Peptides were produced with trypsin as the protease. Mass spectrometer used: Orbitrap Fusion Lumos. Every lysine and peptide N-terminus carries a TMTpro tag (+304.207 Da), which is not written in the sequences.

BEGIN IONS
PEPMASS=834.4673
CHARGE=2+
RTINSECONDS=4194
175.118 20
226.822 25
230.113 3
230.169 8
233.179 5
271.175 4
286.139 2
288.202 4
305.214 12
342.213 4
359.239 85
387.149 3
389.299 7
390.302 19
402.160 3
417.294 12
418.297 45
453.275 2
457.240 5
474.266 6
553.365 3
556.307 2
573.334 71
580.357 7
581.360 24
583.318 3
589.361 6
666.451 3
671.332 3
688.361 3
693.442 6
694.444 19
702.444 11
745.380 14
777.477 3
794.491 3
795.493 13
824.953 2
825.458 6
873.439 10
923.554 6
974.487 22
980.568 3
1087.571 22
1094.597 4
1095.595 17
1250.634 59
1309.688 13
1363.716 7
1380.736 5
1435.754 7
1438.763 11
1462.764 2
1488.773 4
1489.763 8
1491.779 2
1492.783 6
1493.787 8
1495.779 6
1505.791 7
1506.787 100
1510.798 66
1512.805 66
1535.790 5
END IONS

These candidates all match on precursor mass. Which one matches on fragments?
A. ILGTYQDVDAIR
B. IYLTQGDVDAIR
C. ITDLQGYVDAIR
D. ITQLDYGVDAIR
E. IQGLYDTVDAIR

Best fit: B

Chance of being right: 99%
What each peak is:
  359.239 y3
  573.334 y5
  1250.634 y11
  418.297 b1
  581.360 b2
  1087.571 y10
  974.487 y9
  175.118 y1
  694.444 b3
  390.302 a1
  1095.595 b7
  745.380 y7
  795.493 b4
  1309.688 b9
  305.214 cleaved tag
  873.439 y8
  825.458 parent-H2O²⁺
  474.266 y4
  923.554 b5
  457.240 y4-NH3
  1380.736 b10
  288.202 y2
  342.213 y3-NH3
  271.175 y2-NH3
  980.568 b6
  688.361 y6
  671.332 y6-NH3
  387.149 internal GDVD
  402.160 internal TQGD
  777.477 b4-H2O
  230.113 internal TQ
  553.365 a2
  666.451 a3
  286.139 internal VDA
  556.307 y5-NH3